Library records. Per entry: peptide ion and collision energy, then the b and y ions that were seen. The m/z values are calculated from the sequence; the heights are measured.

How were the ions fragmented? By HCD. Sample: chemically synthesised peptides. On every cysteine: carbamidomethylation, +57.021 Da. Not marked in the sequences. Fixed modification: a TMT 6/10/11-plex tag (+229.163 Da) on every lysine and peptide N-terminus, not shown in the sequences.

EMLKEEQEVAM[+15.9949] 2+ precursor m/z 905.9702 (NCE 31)
166.05;80 [y1]  237.09;80 [y2]  336.16;20 [y3]
359.21;70 [b1]  490.25;50 [b2]  545.32;80 [b5++]
603.34;40 [b3]  609.84;150 [b6++]  673.87;190 [b7++]
738.39;999 [b8++]  787.93;869 [b9++]  823.45;619 [b10++]
960.60;20 [b4]  1089.64;20 [b5]  1218.68;30 [b6]
1346.74;20 [b7]  1475.78;20 [b8]

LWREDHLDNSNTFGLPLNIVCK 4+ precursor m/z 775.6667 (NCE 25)
268.66;60 [y2++]  318.19;110 [y3++]  374.73;20 [y4++]
376.28;140 [y1]  431.75;30 [y5++]  465.26;30 [b5++]
536.31;729 [y2]  536.82;370 [y7++]  570.95;40 [b12+++]
593.36;20 [y8++]  619.97;10 [b13+++]  635.37;649 [y3]
638.98;210 [b14+++]  647.84;30 [b8++]  676.68;110 [b15+++]
709.03;130 [b16+++]  746.72;60 [b17+++]  748.46;110 [y4]
784.74;210 [b18+++]  805.40;30 [b11++]  822.43;500 [b19+++]
846.47;20 [y13++]  855.45;20 [b20+++]  862.50;150 [y5]
929.46;80 [b13++]  957.97;390 [b14++]  975.59;40 [y6]
1014.51;999 [b15++]  1072.64;200 [y7]  1119.58;100 [b17++]
1176.60;160 [b18++]  1233.14;80 [b19++]

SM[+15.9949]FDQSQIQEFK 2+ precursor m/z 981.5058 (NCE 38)
317.20;573 [b1]  376.28;999 [y1]  464.24;132 [b2]
523.34;984 [y2]  611.31;59 [b3]  652.39;500 [y3]
726.33;220 [b4]  780.45;632 [y4]  854.39;73 [b5]
893.53;367 [y5]  1021.59;206 [y6]  1069.48;132 [b7]
1108.62;235 [y7]  1182.57;44 [b8]  1236.68;294 [y8]
1351.71;73 [y9]  1498.77;59 [y10]

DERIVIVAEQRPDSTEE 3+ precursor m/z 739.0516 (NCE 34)
148.06;190 [y1]  277.10;60 [y2]  315.67;599 [b3++]
345.20;999 [b1]  372.22;120 [b4++]  421.75;280 [b5++]
474.24;340 [b2]  478.29;270 [b6++]  527.83;270 [b7++]
563.35;200 [b8++]  627.87;410 [b9++]  677.26;90 [y6]
691.90;140 [b10++]  842.49;80 [b5]  871.46;140 [y15++]
935.98;320 [y16++]  955.58;60 [b6]  961.42;160 [y8]
1034.55;90 [b16++]  1161.50;150 [y10]  1260.57;170 [y11]

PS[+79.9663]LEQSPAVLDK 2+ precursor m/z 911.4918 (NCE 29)
376.28;999 [y1]  491.30;170 [y2]  494.22;70 [b2]
604.39;180 [y3]  607.31;40 [b3]  703.46;70 [y4]
736.35;120 [b4]  864.41;70 [b5]  958.58;190 [y7]
1086.64;80 [y8]  1119.53;30 [b8]  1215.68;90 [y9]
1218.60;20 [b9]  1328.76;60 [y10]  1446.71;50 [b11]

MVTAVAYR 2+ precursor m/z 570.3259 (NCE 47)
175.12;999 [y1]  338.18;150 [y2]  361.21;410 [b1]
409.22;160 [y3]  460.28;420 [b2]  579.32;110 [y5]
632.36;839 [b4]  731.43;250 [b5]  779.44;160 [y7]

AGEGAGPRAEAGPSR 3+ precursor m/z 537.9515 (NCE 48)
175.12;979 [y1]  180.11;20 [y3++]  244.13;50 [y5++]
262.15;70 [y2]  301.21;250 [b1]  358.23;210 [b2]
359.20;120 [y3]  416.23;310 [y4]  422.23;30 [y8++]
463.26;150 [b8++]  470.75;40 [y9++]  487.27;999 [b3]
498.77;40 [b9++]  499.26;50 [y10++]  534.78;30 [y11++]
544.29;739 [b4]  563.29;539 [y12++]  598.81;120 [b11++]
615.33;370 [b5]  616.30;260 [y6]  627.33;370 [b12++]
656.32;60 [y14++]  672.35;390 [b6]  675.85;30 [b13++]
687.34;360 [y7]  719.37;50 [b14++]

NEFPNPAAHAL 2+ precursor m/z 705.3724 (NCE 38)
132.10;20 [y1]  203.14;20 [y2]  340.20;450 [y3]
344.21;120 [b1]  411.24;90 [y4]  473.26;470 [b2]
579.32;80 [y6]  604.31;90 [b9++]  620.32;869 [b3]
639.83;40 [b10++]  717.38;60 [b4]  790.42;20 [y8]
831.42;999 [b5]  928.47;50 [b6]  999.51;310 [b7]
1070.55;390 [b8]

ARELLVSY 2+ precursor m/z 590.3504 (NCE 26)
182.08;250 [y1]  269.11;669 [y2]  350.22;60 [b4++]
368.18;40 [y3]  406.76;290 [b5++]  456.30;929 [b6++]
499.81;999 [b7++]  699.44;50 [b4]  812.52;290 [b5]
911.59;699 [b6]  998.62;150 [b7]

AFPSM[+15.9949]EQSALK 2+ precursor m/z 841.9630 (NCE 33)
301.21;859 [b1]  376.28;480 [y1]  448.28;999 [b2]
489.36;210 [y2]  545.33;20 [b3]  560.40;160 [y3]
618.33;40 [y9++]  632.36;70 [b4]  647.43;180 [y4]
691.86;50 [y10++]  775.49;110 [y5]  779.40;20 [b5]
904.53;70 [y6]  908.44;20 [b6]  1036.50;10 [b7]
1138.60;10 [y8]  1194.57;20 [b9]  1235.65;100 [y9]
1307.65;20 [b10]  1382.72;20 [y10]

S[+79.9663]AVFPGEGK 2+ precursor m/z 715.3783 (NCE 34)
358.71;30 [y5++]  376.28;100 [y1]  397.17;180 [b1]
432.24;20 [y6++]  433.30;270 [y2]  468.21;30 [b2]
562.34;60 [y3]  567.27;180 [b3]  619.36;110 [y4]
714.34;130 [b4]  716.41;999 [y5]  863.48;330 [y6]
962.55;80 [y7]  997.46;20 [b7]  1033.59;90 [y8]

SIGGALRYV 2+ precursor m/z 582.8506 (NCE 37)
118.09;57 [y1]  281.15;314 [y2]  317.20;485 [b1]
430.29;200 [b2]  437.25;57 [y3]  442.78;999 [b7++]
487.31;114 [b3]  524.31;143 [b8++]  544.33;257 [b4]
615.37;885 [b5]  678.39;57 [y6]  728.45;257 [b6]
735.41;228 [y7]  848.50;171 [y8]